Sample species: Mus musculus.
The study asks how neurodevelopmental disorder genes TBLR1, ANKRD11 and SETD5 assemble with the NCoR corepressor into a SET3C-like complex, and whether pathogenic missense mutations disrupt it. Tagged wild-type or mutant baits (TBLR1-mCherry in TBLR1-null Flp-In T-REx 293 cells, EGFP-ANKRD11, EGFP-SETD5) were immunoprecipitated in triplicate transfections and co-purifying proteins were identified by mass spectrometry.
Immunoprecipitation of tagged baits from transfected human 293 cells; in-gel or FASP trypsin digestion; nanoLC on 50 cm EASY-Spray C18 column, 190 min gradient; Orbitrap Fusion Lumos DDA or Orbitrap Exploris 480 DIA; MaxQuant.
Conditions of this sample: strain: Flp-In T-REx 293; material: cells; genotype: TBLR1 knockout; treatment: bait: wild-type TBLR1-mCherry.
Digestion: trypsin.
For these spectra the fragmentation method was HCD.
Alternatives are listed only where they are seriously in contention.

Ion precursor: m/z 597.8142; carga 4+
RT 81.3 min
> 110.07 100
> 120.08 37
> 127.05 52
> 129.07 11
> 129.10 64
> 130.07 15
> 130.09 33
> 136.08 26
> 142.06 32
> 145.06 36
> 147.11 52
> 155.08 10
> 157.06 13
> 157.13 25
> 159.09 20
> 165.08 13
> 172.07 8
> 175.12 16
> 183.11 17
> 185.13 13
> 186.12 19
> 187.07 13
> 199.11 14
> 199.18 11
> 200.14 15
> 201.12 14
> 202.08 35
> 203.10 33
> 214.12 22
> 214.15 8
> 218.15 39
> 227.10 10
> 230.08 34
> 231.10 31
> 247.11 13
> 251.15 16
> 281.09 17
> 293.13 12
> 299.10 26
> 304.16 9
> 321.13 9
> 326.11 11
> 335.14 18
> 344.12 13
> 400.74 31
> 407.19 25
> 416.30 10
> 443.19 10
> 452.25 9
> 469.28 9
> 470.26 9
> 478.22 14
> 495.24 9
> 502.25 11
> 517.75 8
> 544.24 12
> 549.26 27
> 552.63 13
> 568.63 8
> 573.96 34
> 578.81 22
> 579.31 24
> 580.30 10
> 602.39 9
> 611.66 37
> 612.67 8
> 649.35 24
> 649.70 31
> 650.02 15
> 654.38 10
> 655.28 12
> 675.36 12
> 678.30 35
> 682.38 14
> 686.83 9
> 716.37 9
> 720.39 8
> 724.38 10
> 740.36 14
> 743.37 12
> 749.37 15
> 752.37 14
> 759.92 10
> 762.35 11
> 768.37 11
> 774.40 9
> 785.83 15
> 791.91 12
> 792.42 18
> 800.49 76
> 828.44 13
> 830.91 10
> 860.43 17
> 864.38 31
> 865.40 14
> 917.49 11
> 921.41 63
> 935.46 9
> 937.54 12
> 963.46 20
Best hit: (+57.02)-DGNVLLHEM(+15.99)QIQHPTASLIAK 0.55 / D(+57.02)GNVLLHEM(+15.99)QIQHPTASLIAK 0.10 / (+57.02)-DGNVLLHEM(+15.99)QIQHPTASIIAK 0.05
Measured neutral mass: 2387.228 Da
Ions assigned under the best match:
110.07,imm H
129.10,y1-H2O
130.09,y1-NH3
145.06,a1
147.11,y1
200.14,y2-H2O
201.12,y2-NH3
202.08,a2
218.15,y2
230.08,b2
326.11,b3-H2O
344.12,b3
400.74,y8++
443.19,b4
469.28,y9++
470.26,internal PTASL
573.96,y15+++
602.39,y6
611.66,y16+++
649.35,y17+++
682.38,y18+++
720.39,y19+++
724.38,b19+++
759.92,y14-CH4SO++
791.91,y14++
800.49,y8
828.44,y15-CH4SO++
860.43,y15++
935.46,b8
937.54,y9